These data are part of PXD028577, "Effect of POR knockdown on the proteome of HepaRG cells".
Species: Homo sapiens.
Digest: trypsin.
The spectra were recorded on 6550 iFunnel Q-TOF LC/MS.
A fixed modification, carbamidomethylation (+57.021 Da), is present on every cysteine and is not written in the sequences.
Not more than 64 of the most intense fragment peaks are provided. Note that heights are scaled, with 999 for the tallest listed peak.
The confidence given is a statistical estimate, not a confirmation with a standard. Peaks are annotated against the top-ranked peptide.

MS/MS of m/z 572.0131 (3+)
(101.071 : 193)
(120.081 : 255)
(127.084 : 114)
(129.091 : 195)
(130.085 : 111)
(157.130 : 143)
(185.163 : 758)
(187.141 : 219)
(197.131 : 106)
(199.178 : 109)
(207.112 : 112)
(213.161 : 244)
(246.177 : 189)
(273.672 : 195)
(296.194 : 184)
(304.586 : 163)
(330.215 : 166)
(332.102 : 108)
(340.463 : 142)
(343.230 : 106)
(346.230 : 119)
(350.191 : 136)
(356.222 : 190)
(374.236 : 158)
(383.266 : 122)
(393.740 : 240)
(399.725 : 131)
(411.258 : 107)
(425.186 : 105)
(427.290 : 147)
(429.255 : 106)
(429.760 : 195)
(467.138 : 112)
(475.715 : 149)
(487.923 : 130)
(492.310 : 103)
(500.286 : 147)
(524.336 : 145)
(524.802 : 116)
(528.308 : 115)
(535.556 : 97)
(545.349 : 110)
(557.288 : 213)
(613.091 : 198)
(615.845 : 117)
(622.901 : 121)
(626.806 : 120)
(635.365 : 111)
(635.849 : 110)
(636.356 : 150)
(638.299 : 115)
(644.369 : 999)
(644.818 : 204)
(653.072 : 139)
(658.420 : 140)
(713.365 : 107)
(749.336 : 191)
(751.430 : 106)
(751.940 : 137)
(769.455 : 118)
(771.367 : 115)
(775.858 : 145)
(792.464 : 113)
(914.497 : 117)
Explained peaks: {"374.236": "y_3", "545.349": "y_4", "658.420": "y_5", "393.740": "y_6++", "429.255": "y_7++", "644.369": "y_11++", "751.430": "y_13++", "213.161": "b_2", "427.290": "b_4", "524.336": "b_5", "130.085": "y_1-NH3", "528.308": "y_4-NH3", "769.455": "y_6-NH3", "635.365": "y_11-H2O++", "635.849": "y_11-NH3++", "792.464": "y_14-NH3++", "296.194": "b_3-H2O", "185.163": "a_2", "411.258": "VTLP internal", "101.071": "Imm-Q", "120.081": "Imm-F", "636.356": "y_11-NH3++ isotope"}
Rank 1: LVTLPVSFAQLK[Carbamyl]NLK [80%]; or LVTLPVSFAQLKNLK[Carbamyl] [10%]